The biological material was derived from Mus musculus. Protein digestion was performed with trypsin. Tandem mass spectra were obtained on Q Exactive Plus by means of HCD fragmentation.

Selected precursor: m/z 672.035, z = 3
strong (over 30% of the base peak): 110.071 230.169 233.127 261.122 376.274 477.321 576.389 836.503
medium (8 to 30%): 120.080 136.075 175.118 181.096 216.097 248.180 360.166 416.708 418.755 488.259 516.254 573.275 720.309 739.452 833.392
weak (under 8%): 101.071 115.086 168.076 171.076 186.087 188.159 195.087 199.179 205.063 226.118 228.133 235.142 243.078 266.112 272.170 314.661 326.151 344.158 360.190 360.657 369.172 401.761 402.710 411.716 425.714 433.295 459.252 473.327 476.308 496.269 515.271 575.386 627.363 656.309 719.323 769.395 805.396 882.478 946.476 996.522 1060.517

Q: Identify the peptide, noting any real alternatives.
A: QGPLHGM(+15.99)LINTPYVTK(+229.16)
Posterior probability: 99%

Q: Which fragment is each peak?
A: 101.071 = a1 | 110.071 = H immonium | 136.075 = Y immonium | 168.076 = b2-H2O | 186.087 = b2 | 195.087 = internal-HG | 205.063 = internal-GM(+15.99) | 216.097 = internal-NT | 228.133 = internal-IN | 230.169 = intact tag | 233.127 = internal-PY-CO | 261.122 = internal-PY | 266.112 = b3-NH3 | 360.166 = b7-H2O 2+ | 360.190 = internal-PYV | 360.657 = b7-NH3 2+ | 369.172 = b7 2+ | 376.274 = y1 | 416.708 = b8-H2O 2+ | 418.755 = y5 2+ | 425.714 = b8 2+ | 477.321 = y2 | 515.271 = b5-H2O | 516.254 = b5-NH3 | 573.275 = b6-NH3 | 576.389 = y3 | 719.323 = b7-H2O | 720.309 = b7-NH3 | 739.452 = y4 | 769.395 = b14 2+ | 833.392 = b8-NH3 | 836.503 = y5 | 946.476 = b9-NH3 | 1060.517 = b10-NH3

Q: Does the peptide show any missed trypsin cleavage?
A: Count: 0.